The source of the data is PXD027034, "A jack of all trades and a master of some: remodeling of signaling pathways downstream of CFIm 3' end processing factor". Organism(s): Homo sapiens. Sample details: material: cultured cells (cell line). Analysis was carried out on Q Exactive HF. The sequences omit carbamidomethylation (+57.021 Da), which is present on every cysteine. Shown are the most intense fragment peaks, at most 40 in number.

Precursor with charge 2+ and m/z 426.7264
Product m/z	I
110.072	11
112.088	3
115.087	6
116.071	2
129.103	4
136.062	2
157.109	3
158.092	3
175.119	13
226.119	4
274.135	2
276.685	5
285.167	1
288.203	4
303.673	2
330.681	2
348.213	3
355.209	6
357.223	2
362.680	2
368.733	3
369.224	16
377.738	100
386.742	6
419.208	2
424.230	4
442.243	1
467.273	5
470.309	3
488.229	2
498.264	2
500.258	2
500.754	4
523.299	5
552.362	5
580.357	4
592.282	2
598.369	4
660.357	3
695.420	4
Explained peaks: 175.119 = y1 +R | 288.203 = y2 +I | 285.167 = b3 +RAG | 157.109 = y1-H2O | 158.092 = y1-NH3 | 357.223 = y3-H3PO4 | 470.309 = y4-H3PO4 | 598.369 = y6-H3PO4 | 467.273 = b5-H3PO4 | 580.357 = b6-H3PO4 | 377.738 = precursor-H3PO4++ | 112.088 = R-NH3 immonium
Best candidate: RAGLS[Phospho]IR
Confidence: 0.80
Other candidates: RAGLS[Phospho]LR 0.20
Precursor neutral mass: 851.438 Da